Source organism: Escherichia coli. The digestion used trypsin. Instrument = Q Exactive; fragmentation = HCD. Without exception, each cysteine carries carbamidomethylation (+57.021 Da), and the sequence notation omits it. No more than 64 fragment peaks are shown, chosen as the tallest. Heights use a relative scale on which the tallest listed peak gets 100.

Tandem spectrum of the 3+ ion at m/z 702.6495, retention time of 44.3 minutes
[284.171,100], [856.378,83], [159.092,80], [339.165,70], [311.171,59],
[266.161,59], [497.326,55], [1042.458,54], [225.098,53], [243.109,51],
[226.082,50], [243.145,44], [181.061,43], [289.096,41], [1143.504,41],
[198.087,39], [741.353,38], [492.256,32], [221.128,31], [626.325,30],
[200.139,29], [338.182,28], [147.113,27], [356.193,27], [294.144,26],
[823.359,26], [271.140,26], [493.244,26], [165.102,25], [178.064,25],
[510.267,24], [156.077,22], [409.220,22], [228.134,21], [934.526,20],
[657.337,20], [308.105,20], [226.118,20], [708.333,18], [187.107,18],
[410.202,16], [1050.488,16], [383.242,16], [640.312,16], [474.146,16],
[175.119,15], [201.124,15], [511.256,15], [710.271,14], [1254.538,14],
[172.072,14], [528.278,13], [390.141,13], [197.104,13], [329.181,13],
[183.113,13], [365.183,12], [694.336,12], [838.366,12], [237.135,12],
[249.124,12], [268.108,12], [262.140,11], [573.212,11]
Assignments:
* 284.171 = y_2
* 856.378 = y_7
* 159.092 = Imm-W
* 339.165 = b_3-17
* 266.161 = y_2-18
* 1042.458 = y_8
* 225.098 = b_2-18
* 243.109 = b_2
* 226.082 = b_2-17
* 289.096 = int. CQ
* 1143.504 = y_9
* 741.353 = y_6
* 221.128 = int. TF-28
* 626.325 = y_5
* 200.139 = int. NL-28
* 338.182 = b_3-18
* 147.113 = y_1
* 356.193 = b_3
* 510.267 = b_5-18
* 409.220 = b_4-18
* 228.134 = int. NL
* 657.337 = b_6-18
* 308.105 = int. FC
* 410.202 = b_4-17
* 383.242 = y_3
* 474.146 = int. DDEN
* 1254.538 = y_10-17
* 528.278 = b_5
* 390.141 = int. CQT
* 838.366 = y_7-18
* 237.135 = int. VH
* 249.124 = int. TF
What it could be:
1. QNLATFCQTWDDENVHK (prob. 99%)
Modified residues: only the fixed ones; Formula: C90H132N26O31S; Monoisotopic mass: 2104.9273 Da; Cleavages seen: 11 of 16; Neutral mass: 2104.927 Da; Order not shown by the fragments: Q1-N2, A4-T5, F6-Q8, E13-N14